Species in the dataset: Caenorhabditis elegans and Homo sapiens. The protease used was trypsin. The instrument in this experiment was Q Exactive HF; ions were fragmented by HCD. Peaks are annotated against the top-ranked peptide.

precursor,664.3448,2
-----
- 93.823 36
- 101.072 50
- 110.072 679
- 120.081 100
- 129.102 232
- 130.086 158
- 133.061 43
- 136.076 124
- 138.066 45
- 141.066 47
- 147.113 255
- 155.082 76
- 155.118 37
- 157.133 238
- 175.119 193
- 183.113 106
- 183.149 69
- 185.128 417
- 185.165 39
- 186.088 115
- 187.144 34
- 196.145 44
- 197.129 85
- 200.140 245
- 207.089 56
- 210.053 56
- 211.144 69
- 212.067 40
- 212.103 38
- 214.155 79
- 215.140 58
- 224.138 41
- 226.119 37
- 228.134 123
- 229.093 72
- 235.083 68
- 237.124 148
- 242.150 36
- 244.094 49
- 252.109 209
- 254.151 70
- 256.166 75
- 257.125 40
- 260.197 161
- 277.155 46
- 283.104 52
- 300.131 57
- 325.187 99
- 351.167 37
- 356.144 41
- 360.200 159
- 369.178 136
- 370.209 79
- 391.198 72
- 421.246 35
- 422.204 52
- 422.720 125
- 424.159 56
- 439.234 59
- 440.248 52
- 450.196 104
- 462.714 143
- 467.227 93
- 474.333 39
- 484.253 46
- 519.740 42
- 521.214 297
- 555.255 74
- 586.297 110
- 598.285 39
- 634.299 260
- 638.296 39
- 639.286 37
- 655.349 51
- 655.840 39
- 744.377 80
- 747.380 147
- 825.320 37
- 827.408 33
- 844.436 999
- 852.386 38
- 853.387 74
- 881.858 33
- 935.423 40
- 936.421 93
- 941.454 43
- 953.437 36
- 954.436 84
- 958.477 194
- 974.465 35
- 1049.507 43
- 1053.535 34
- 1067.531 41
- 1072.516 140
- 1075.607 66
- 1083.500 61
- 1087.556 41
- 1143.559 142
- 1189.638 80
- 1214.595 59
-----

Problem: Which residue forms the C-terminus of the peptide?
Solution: That is arginine (R).

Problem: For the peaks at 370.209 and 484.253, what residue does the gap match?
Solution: Measured gap 114.044 versus residue mass 114.043: a match to asparagine (N).

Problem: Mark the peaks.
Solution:
y1 +R	175.119
y4 +C[+57.0215]GQ[+0.9840]	521.214
y5 +L	634.299
y6 +L	747.380
y7 +P	844.436
y7^2+	422.720
y8 +N	958.477
y9 +N	1072.516
y10 +A	1143.559
y11 +A	1214.595
b2 +LA	185.128
b3 +A	256.166
b4 +N	370.209
b5 +N	484.253
y7-NH3	827.408
y8-NH3	941.454
b5-NH3	467.227
a2	157.133
AAN internal	257.125
ANN internal	300.131
NPL internal	325.187

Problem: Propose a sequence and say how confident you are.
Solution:
1) LAANNPLLC[+57.0215]GQ[+0.9840]R | near certain

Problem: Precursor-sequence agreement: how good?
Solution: Theoretical m/z 664.3430; mass error +2.7 ppm.

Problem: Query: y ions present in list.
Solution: y1, y4, y5, y6, y7, y8, y9, y10 and y11.

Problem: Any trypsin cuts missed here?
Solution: There are none.